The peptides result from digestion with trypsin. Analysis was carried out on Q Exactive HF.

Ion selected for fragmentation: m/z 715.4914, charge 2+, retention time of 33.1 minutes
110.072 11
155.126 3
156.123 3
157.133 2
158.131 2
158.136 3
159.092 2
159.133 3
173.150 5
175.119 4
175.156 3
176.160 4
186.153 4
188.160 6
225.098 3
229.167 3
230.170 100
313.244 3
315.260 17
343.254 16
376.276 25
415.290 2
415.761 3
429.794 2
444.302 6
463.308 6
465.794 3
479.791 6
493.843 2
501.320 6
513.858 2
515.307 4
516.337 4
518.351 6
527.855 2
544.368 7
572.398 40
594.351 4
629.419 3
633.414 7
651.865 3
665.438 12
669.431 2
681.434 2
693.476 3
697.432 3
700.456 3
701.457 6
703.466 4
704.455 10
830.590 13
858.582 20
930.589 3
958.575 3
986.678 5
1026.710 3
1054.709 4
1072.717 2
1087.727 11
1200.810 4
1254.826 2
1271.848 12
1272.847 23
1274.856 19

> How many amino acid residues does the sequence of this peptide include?
Peptide length = 7 residues.

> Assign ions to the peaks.
230.17 (intact tag), 315.26 (a1), 343.25 (b1), 376.28 (y1), 429.79 (b4 2+), 444.30 (b2), 493.84 (y5 2+), 501.32 (b3), 516.34 (int TGK(+229.16)), 527.86 (b6 2+), 544.37 (y6 2+), 572.40 (y3), 830.59 (a4), 858.58 (b4), 986.68 (y5), 1026.71 (a6), 1054.71 (b6), 1087.73 (y6)

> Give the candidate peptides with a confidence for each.
(+229.16)-ITGK(+229.16)PVK(+229.16)
Reliability: 95%

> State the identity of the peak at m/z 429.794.
The ion b4 2+ gives the peak at m/z 429.794; it corresponds to the first 4 residues (ITGK), charge 2+.

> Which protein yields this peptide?
Pigment epithelium-derived factor (Serpinf1, P97298), residues 345 to 351.

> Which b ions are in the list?
b1, b2, b3, b4 and b6.